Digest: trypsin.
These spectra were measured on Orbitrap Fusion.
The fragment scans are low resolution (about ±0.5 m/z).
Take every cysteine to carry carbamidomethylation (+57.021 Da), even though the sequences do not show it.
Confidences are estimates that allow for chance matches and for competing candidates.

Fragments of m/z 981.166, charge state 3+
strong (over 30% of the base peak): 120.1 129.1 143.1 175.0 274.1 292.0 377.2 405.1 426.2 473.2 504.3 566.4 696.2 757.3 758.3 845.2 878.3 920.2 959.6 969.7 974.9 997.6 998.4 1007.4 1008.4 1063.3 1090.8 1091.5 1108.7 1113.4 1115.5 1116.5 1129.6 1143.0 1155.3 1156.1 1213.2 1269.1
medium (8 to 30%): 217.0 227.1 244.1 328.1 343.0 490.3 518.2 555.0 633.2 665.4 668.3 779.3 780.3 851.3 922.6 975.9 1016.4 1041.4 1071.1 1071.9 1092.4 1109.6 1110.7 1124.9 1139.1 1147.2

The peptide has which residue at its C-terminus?
That is arginine (R).

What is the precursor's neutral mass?
The value is 2940.476 Da, the product of (m/z − 1.00728) and 3.

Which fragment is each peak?
175.0 y1 +R, 696.2 y5, 1007.4 y8 +PVD, 504.3 y8++, 555.0 y9++ +T, 757.3 y12++ +FEE, 920.2 y15++ +LIV, 969.7 y16++ +V, 998.4 y17++ +G, 1090.8 y19++ +GE, 1155.3 y20++ +Q, 1269.1 y22++ +LD, 292.0 b3 +FSG, 405.1 b4 +I, 518.2 b5 +L, 633.2 b6 +D, 665.4 b13++, 1016.4 b19++, 217.0 b2-H2O, 779.3 b15-H2O++, 490.3 a5, 120.1 imm(F), 1008.4 y8 13C

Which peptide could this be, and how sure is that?
FSGILDQGEGVLIVFEETPVDKTYER
Est. probability: 99%

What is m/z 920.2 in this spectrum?
You are looking at y15++ at m/z 920.2, which corresponds to the last 15 residues (LIVFEETPVDKTYER), charge 2+.

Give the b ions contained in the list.
b3, b4, b5, b6, b13 and b19.

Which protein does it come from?
26S proteasome non-ATPase regulatory subunit 11 (Rpn6, Q7KLV9, Drosophila melanogaster), residues 374 to 399.